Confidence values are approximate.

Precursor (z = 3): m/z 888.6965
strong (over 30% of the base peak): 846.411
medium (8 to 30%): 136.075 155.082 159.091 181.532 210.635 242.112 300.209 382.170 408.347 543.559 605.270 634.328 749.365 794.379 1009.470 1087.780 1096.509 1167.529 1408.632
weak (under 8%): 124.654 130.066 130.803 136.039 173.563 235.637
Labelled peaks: {"y5": 634.33, "y6": 749.37, "y7": 846.41, "y8": 1009.47, "y9": 1096.51, "y10": 1167.53, "y13": 1408.63, "PG internal": 155.08, "PGS internal": 242.11, "immonium Y": 136.08, "immonium W": 159.09}
Top hit: DGSDYEGWC(cam)WPGSASYPDFTNPR
Match confidence: 90%
Other candidates: none close
Modified residues: carbamidomethylation on C9
Chemical formula: C118H154N30O40S
Intensity explained: 63%
Cleavages seen: 7 of 22
Protein's organism: Mus musculus
Precursor neutral mass: 2663.068 Da

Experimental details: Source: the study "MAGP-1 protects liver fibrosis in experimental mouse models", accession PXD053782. The sample was prepared from Mus musculus. Liver decellularized with NaCl then SDS and acetone wash; reduced, alkylated, PNGase F deglycosylated, digested with Lys-C and trypsin, C18 desalted; nanoLC on C18 column, Orbitrap Eclipse with FAIMS, label-free DDA with HCD. Experimental condition: material: liver extracellular matrix scaffold; genotype: wild type (Mfap2+/+ littermate); treatment: carbon tetrachloride (CCl4) injection; time: 8 weeks of CCl4; extract: decellularized insoluble matrix, in-solution digest. The digestion used trypsin. Fragmentation method: HCD.